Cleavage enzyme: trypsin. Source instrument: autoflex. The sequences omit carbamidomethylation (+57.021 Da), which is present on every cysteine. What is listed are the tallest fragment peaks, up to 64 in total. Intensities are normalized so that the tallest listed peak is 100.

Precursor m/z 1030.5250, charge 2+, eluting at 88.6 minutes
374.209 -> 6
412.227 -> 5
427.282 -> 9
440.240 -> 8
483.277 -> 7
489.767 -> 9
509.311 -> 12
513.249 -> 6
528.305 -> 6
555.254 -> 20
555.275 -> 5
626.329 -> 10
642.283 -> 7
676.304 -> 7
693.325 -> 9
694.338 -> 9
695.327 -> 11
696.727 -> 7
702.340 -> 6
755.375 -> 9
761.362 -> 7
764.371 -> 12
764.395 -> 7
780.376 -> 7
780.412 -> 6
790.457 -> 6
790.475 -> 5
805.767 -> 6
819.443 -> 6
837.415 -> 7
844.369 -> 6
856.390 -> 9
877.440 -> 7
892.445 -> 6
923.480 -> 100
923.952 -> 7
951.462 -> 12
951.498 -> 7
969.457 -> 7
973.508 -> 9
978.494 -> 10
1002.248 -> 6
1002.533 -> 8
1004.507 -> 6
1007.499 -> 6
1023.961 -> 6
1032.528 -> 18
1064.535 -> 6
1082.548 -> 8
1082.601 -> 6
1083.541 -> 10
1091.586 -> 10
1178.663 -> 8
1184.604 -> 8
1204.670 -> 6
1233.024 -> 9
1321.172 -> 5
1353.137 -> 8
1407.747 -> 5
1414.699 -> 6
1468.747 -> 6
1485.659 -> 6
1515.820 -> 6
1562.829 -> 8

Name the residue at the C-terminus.
Arginine, symbol R.

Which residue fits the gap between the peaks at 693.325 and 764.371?
Difference 71.046, in line with alanine (A) (residue mass 71.037).

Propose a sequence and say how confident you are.
1. DVPWGVDSLITLAFQDQR, 99%

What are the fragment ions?
555.254 b5, 642.283 int(PWGVDS), 676.304 y5-NH3, 693.325 y5, 764.371 y6, 856.390 b8, 877.440 y7, 923.480 y16²⁺, 951.462 b9-H2O, 969.457 b9, 978.494 y8, 1064.535 b10-H2O, 1082.548 b10, 1091.586 y9, 1204.670 y10, 1562.829 y14